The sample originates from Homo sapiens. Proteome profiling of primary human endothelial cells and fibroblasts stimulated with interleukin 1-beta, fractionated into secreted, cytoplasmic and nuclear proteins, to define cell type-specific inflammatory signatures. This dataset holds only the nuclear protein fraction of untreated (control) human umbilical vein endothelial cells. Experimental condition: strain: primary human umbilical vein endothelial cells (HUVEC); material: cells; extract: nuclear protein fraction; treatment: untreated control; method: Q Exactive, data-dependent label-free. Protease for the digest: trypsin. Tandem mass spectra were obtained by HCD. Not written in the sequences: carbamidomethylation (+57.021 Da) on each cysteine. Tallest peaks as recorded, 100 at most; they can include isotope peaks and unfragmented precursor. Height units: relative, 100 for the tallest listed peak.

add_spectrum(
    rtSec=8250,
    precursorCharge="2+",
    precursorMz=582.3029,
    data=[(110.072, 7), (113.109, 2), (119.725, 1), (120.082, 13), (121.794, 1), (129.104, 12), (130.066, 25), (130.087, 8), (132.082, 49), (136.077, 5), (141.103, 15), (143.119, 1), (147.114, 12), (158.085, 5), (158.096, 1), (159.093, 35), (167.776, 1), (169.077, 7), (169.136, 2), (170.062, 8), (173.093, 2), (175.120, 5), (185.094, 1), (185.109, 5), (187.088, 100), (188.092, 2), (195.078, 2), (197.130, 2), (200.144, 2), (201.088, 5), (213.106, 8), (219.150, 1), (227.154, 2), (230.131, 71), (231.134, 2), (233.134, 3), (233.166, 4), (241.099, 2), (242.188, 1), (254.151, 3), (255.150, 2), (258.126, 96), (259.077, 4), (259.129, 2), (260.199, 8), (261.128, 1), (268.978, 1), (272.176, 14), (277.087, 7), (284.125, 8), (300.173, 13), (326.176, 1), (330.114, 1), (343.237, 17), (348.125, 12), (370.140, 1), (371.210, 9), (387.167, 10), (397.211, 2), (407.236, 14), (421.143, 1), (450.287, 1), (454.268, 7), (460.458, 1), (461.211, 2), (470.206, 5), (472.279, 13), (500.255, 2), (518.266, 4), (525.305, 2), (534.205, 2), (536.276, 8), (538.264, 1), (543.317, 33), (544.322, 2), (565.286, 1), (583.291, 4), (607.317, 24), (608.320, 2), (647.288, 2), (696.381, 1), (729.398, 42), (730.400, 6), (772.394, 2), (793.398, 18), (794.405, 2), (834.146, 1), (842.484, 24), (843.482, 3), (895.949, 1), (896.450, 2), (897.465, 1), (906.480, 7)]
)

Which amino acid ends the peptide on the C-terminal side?
It is lysine (K).

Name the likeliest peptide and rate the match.
  AWLWAEM[Oxidation]LK | 0.90

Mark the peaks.
129.104: y1-H2O, 130.087: y1-NH3, 147.114: y1, 159.093: Imm-W, 230.131: a2, 231.134: a2 M+1, 242.188: y2-H2O, 258.126: b2, 259.129: b2 M+1, 260.199: y2, 330.114: internal-AEM[Oxidation]-H2O, 343.237: y3-CH4SO, 348.125: internal-AEM[Oxidation], 371.210: b3, 387.167: internal-WAE, 407.236: y3, 461.211: internal-AEM[Oxidation]L, 472.279: y4-CH4SO, 500.255: internal-LWAE, 518.266: y4-H2O, 534.205: internal-WAEM[Oxidation], 536.276: y4, 543.317: y5-CH4SO, 544.322: y5-CH4SO M+1, 607.317: y5, 608.320: y5 M+1, 729.398: y6-CH4SO, 730.400: y6-CH4SO M+1, 793.398: y6, 794.405: y6 M+1, 842.484: y7-CH4SO, 843.482: y7-CH4SO M+1, 906.480: y7

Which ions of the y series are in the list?
y1, y2, y3, y4, y5, y6 and y7.

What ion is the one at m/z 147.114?
The identity of the m/z 147.114 peak is y1: the last residue (K), charge 1+.